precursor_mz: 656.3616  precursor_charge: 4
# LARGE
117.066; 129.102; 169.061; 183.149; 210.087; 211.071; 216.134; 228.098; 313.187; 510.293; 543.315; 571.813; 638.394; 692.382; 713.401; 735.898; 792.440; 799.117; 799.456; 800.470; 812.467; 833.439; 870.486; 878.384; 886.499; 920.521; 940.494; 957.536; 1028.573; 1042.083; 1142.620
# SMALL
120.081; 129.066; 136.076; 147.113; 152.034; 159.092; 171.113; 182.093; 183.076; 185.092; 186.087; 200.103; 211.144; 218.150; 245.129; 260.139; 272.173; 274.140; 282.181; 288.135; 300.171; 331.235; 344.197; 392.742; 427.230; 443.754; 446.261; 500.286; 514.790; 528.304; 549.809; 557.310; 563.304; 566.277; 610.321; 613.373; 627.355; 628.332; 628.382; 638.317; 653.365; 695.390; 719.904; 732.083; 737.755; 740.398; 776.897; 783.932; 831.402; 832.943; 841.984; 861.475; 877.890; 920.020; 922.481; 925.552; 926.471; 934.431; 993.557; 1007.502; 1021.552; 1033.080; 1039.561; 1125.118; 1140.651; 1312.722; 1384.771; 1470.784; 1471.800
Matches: {"GQPSK(+42.01)PFVGVLSAGINAASPNKELAK": "35%", "(+42.01)-GQPSKPFVGVLSAGINAASPNKELAK": "20%"}
These differ only in where the modification sits.
Observed mass: 2621.417 Da
Peak annotations, taking the likeliest candidate:
120.081,immonium F
129.066,int(AG)
129.102,y1-H2O
147.113,y1
169.061,b2-NH3
171.113,int(GI)
185.092,int(PS)
186.087,b2
218.150,y2
245.129,int(PF)
331.235,y3
344.197,int(PFV)
427.230,int(SPNK)
443.754,y8^2
500.286,int(PFVGV)
514.790,y10^2
563.304,y11-NH3^2
571.813,y11^2
613.373,int(PFVGVL)
653.365,int(PNKELA)
692.382,y14^2
735.898,y15^2
783.932,y16-NH3^2
792.440,y16^2
841.984,y17^2
861.475,y18-H2O^2
870.486,y18^2
886.499,y8
920.020,y19^2
920.521,y19^2 M+1
922.481,b9-H2O
940.494,b9
957.536,y9
993.557,y20^2
1021.552,b10-H2O
1028.573,y10
1033.080,y21-H2O^2
1039.561,b10
1042.083,y21^2
1142.620,y11
1312.722,y13
1470.784,y15
1471.800,y15 M+1

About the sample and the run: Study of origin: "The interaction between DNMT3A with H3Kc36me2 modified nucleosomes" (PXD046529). Sample from Homo sapiens. Sample conditions: material: recombinant DNMT3A1 (1-427) in complex with H3Kc36me2 nucleosomes; treatment: EDC/sulfo-NHS cross-linking; extract: gel bands above DNMT3A1 1-427, tryptic digest. Cleavage enzyme: trypsin. Run on Orbitrap Fusion Lumos.